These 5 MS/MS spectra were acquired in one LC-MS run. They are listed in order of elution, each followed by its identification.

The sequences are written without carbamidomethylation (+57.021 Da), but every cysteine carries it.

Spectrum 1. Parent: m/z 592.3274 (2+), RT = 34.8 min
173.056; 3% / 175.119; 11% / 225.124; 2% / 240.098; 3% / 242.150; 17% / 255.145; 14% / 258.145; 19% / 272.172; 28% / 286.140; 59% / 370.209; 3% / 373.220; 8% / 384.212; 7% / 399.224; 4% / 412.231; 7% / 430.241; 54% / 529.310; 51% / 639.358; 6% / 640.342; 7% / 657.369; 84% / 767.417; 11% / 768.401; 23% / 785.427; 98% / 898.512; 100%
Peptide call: DGILQQVGTPR (confidence 0.99)
Peak annotations:
898.512 y8
785.427 y7
657.369 y6
286.140 b3
430.241 y4
529.310 y5
272.172 y2
768.401 y7-NH3
258.145 a3
242.150 int LQ
255.145 y2-NH3
175.119 y1
767.417 y7-H2O
373.220 y3
412.231 y4-H2O
384.212 y7-H2O^2
640.342 y6-NH3
639.358 y6-H2O
399.224 b4
370.209 int LQQ
173.056 b2

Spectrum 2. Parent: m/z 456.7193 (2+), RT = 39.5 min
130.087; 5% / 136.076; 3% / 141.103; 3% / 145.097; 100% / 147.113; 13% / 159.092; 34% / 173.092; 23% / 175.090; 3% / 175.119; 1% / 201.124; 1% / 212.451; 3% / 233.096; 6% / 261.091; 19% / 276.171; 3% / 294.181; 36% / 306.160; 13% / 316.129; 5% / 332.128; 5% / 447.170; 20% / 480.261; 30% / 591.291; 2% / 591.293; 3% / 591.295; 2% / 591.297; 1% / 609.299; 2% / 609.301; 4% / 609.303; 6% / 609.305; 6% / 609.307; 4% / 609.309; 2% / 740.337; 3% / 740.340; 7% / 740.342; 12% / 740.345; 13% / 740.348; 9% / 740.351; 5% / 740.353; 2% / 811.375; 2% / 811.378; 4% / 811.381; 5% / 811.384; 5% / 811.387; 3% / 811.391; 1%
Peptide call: TAMEWFK (confidence 0.99)
Peak annotations:
145.097 a2
294.181 y2
159.092 imm(W)
480.261 y3
173.092 b2
447.170 int MEW
261.091 int ME
147.113 y1
740.342 y5
609.303 y4
233.096 int ME-CO
130.087 y1-NH3
316.129 int EW
811.381 y6
332.128 int AME
276.171 y2-H2O
591.293 y4-H2O

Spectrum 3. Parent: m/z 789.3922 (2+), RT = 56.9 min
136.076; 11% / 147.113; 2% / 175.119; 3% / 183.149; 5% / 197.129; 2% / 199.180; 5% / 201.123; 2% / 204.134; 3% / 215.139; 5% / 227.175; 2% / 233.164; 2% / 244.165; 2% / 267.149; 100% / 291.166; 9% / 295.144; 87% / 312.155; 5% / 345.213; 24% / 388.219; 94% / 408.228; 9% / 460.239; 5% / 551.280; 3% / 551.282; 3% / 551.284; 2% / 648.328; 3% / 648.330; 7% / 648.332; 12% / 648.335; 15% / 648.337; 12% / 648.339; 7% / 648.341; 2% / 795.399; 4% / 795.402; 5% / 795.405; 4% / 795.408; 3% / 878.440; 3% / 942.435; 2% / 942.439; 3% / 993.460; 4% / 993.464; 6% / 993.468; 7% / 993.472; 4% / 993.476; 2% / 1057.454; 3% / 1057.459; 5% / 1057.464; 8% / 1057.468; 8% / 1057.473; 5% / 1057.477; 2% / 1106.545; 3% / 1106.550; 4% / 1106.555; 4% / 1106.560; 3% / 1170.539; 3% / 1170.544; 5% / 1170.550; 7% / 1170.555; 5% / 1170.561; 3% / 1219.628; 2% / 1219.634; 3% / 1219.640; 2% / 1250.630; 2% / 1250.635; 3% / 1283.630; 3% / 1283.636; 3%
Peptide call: FFLLDM(ox)FPYPSGK (confidence 0.99)
Peak annotations:
267.149 a2
388.219 y4
295.144 b2
648.335 y6
136.076 imm(Y)
291.166 y3
408.228 b3
1057.468 y9
1170.550 y10
993.468 y9-CH4SO
199.180 int LL-CO
1106.550 y10-CH4SO
795.405 y7
551.282 y5
1219.634 y11-CH4SO
1283.636 y11
942.439 y8
204.134 y2
878.440 y8-CH4SO
147.113 y1
227.175 int LL

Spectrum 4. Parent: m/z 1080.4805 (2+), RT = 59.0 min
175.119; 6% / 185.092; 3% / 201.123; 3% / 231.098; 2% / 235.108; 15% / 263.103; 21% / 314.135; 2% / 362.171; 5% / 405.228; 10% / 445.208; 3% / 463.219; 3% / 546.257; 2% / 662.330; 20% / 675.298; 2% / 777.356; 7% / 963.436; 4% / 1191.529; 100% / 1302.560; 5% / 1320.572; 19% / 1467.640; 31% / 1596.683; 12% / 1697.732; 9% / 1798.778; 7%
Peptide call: DFVTTEFEPMWDAADVMR (confidence 0.99)
Peak annotations:
1191.529 y10
1467.640 y12
263.103 b2
662.330 y6
1320.572 y11
235.108 a2
1596.683 y13
405.228 y3
1697.732 y14
1798.778 y15
777.356 y7
175.119 y1
1302.560 y11-H2O
362.171 b3
963.436 y8
463.219 b4
445.208 b4-H2O
201.123 int VT
546.257 b5-H2O
231.098 int TE
675.298 b6-H2O

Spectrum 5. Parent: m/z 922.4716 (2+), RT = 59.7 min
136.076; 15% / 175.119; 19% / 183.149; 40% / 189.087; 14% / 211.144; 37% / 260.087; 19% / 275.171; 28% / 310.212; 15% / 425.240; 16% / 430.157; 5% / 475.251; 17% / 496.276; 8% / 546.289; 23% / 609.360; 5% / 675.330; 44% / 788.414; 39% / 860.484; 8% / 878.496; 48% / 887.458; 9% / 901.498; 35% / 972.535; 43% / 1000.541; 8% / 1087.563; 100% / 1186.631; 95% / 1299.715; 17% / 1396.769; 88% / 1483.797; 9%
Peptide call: TSGDSPIVDALIEAAEAGK (confidence 0.99)
Peak annotations:
1087.563 y11
1186.631 y12
1396.769 y14
675.330 y7
972.535 y10
183.149 int PI-CO
788.414 y8
211.144 int PI
901.498 y9
275.171 y3
546.289 y6
260.087 int SGD
475.251 y5
1299.715 y13
425.240 int PIVD
310.212 int PIV
189.087 b2
1483.797 y15
496.276 int PIVDA
609.360 int PIVDAL
430.157 b5-H2O

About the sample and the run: Proteins were cut into peptides with trypsin. The instrument was Q Exactive HF.